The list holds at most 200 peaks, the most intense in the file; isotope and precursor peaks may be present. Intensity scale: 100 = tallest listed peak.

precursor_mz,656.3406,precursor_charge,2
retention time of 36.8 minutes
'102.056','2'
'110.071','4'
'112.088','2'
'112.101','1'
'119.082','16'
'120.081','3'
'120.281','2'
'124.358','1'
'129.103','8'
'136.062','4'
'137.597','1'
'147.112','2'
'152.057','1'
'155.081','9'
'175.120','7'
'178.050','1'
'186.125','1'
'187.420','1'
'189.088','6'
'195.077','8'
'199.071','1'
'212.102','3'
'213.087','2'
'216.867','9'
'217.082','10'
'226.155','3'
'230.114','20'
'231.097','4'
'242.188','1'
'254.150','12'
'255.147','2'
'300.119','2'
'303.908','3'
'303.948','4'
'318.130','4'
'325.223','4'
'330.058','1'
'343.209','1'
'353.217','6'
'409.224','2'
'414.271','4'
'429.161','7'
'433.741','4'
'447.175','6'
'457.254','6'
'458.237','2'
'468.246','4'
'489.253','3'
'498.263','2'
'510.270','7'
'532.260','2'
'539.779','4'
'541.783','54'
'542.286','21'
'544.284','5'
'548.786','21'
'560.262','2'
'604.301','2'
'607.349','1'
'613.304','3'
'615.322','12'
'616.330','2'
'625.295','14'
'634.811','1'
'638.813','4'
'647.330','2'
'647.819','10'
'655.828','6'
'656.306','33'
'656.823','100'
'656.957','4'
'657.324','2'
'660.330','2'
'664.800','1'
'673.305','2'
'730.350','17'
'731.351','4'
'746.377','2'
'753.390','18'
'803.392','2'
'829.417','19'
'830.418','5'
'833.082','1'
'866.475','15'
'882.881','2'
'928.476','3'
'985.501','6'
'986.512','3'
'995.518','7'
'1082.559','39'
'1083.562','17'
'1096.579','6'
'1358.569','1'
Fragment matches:
| m/z | ion |
|---|---|
| 175.120 | y1 +R |
| 457.254 | y4 +PGQ |
| 544.284 | y5 +S |
| 615.322 | y6 +A |
| 730.350 | y7 +D |
| 829.417 | y8 +V |
| 928.476 | y9 +V |
| 985.501 | y10 +G |
| 1082.559 | y11 +P |
| 541.783 | y11^2 |
| 230.114 | b2 +TQ |
| 212.102 | b2-H2O |
| 213.087 | b2-NH3 |
| 647.330 | precursor-H2O^2 |
| 647.819 | precursor-NH3^2 |
| 155.081 | internal PG |
| 254.150 | internal PGV |
| 353.217 | internal PGVV |
| 468.246 | internal PGVVD |
| 112.088 | Imm-R-NH3 |
| 542.286 | y11^2 iso1 |
| 616.330 | y6 iso1 |
| 731.351 | y7 iso1 |
| 830.418 | y8 iso1 |
| 986.512 | y10 iso1 |
| 1083.562 | y11 iso1 |
Candidate: TQPGVVDASPGQR
Assignment confidence: 0.90
Calculated mass: 1310.6579 Da | Precursor error: +6.7 ppm | Explained intensity: 41% | Bonds covered: 9 of 12 | From protein: Papilin (Papln, Q9EPX2) | Protein positions: 1048-1060 | Taxon: Mus musculus | Measured neutral mass: 1310.667 Da

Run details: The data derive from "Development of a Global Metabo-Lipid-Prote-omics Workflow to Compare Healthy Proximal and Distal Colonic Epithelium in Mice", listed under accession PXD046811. Sample from Mus musculus. Experimental condition: genotype: wild type; health: healthy. Cleaved with trypsin. Note that the data were acquired on Q Exactive HF-X with HCD fragmentation.